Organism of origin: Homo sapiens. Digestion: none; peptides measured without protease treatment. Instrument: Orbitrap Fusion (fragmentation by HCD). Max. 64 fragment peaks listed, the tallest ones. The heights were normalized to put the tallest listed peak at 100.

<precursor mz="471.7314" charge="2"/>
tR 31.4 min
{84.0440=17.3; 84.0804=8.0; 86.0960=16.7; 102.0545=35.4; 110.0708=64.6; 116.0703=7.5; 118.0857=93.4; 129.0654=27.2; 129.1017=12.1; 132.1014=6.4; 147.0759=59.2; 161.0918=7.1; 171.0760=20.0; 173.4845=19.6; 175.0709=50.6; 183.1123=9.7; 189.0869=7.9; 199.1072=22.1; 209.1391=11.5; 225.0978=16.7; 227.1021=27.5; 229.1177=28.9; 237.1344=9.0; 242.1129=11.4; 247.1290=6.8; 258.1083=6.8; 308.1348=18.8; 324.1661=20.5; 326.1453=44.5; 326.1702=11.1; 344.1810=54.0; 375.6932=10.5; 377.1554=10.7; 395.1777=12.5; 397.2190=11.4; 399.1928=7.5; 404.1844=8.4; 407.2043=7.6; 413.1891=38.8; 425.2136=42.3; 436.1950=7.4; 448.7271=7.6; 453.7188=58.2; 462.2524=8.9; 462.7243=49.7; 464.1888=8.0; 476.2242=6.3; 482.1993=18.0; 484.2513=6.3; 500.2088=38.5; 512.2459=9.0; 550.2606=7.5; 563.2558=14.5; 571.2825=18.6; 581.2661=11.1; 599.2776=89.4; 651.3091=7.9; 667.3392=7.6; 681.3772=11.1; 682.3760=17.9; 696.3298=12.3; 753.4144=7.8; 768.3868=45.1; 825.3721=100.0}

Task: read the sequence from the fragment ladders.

Precursor record: m/z 471.7314 | charge 2+ | neutral mass 941.448 Da.

The y ions, taken from the C-terminus, build up from water plus a proton (19.018):
y1 118.0857: +99.0679 = V
y2 247.1290: +129.0433 = E
y3 344.1810: +97.0520 = P
y(n) 667.3392: +323.1582 = maybe H + W; order not shown
y(n) 768.3868: +101.0476 = T
Mass difference, last y ion to MH+: 174.07 = possibly S + S

b series, read from the N-terminus, beginning at a proton (1.007):
b2 175.0709: +174.0636 = maybe A + C, or S + S; order not shown
b(n) 500.2088: +325.1379 = an open gap
b(n) 599.2776: +99.0688 = V
b(n) 696.3298: +97.0522 = P
b(n) 825.3721: +129.0423 = E
How far from the last b ion to MH+ minus water? 99.07 = V

Joining the ladders at b 500.2088 and y 667.3392: 224.09 = maybe H + S; order not shown

That gives [174.0636]T[224.09]VPEV; these steps do not settle the rest.

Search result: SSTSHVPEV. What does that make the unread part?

Gap 174.0636 -> SS (174.064)
Gap 224.09 -> SH (224.091)
Its calculated mass is 941.445 Da, and the precursor gives 941.448.

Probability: 0.99
Matched peaks:
b8	825.3721
y1	118.0857
b6	599.2776
Imm-H	110.0708
a2	147.0759
y3	344.1810
b2	175.0709
precursor-H2O++	462.7243
y7	768.3868
int TSH	326.1453
int TSHV	425.2136
b8++	413.1891
b5	500.2088
Imm-E	102.0545
y2-H2O	229.1177
int PE	227.1021
int PE-CO	199.1072
int SHV	324.1661
int ST-H2O	171.0760
int TSH-H2O	308.1348
a6	571.2825
b5-H2O	482.1993
Imm-E-H2O	84.0440
int SH	225.0978
b7	696.3298
int HV-CO	209.1391
y3-H2O	326.1702
b6-H2O	581.2661
y7-H2O++	375.6932
int HV	237.1344
b8-H2O++	404.1844
int ST	189.0869
y6	667.3392
int ST-CO	161.0918
y2	247.1290
b3-H2O	258.1083